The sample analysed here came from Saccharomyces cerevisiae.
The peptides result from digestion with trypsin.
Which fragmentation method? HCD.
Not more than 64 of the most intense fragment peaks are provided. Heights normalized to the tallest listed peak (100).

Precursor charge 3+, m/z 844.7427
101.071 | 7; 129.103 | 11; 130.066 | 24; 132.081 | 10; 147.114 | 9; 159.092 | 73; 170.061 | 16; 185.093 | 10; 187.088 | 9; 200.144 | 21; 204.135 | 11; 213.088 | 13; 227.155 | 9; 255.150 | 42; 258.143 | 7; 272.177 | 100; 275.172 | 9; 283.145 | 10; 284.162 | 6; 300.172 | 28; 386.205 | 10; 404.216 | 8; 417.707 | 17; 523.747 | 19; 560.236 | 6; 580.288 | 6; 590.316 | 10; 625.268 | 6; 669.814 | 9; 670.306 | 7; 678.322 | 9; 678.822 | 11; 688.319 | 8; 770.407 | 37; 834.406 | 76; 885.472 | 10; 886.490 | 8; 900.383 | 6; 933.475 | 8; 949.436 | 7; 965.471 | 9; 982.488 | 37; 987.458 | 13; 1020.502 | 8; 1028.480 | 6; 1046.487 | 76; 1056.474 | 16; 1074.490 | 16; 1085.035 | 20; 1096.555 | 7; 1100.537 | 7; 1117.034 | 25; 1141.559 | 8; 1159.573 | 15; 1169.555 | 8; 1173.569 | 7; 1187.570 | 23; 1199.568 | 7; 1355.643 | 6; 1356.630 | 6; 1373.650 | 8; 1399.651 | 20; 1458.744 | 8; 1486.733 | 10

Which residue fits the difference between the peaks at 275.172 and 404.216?
The interval measures 129.044 and matches glutamate (E), residue mass 129.043.

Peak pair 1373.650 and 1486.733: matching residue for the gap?
A difference of 113.083 is observed; it matches leucine or isoleucine (L/I), residue mass 113.084.

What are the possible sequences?
WLSTDLRDGNQSLPDPM[+15.9949]SVEQK
Chance of being right: 0.99
Alternatives: none

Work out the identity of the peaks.
147.11: y1 +K, 275.17: y2 +Q, 404.22: y3 +E, 590.32: y5 +SV, 834.41: y7 +PM[+15.9949], 417.71: y7^2+, 949.44: y8 +D, 1046.49: y9 +P, 523.75: y9^2+, 1159.57: y10 +L, 580.29: y10^2+, 965.47: y17^2+, 1117.03: y20^2+ +STD, 1173.57: y21^2+ +L, 300.17: b2 +WL, 1373.65: b12, 1486.73: b13 +L, 129.10: y1-18, 258.14: y2-17, 386.21: y3-18, 770.41: y7-64, 982.49: y9-64, 1028.48: y9-18, 1141.56: y10-18, 933.48: y17-64^2+, 1085.04: y20-64^2+, 1355.64: b12-18, 1356.63: b12-17, 678.32: b12-18^2+, 678.82: b12-17^2+, 272.18: a2, 1458.74: a13, 185.09: internal PD-28, 213.09: internal PD, 101.07: imm Q, 159.09: imm W

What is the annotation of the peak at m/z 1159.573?
That peak, m/z 1159.573, is y10: the last 10 residues (LPDPMSVEQK), charge 1+.

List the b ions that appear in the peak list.
b2, b12 and b13.

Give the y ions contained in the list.
y1, y2, y3, y5, y7, y8, y9, y10, y17, y20 and y21.

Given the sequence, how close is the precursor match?
The m/z should be 844.7393 in theory, so the error is +4.0 ppm.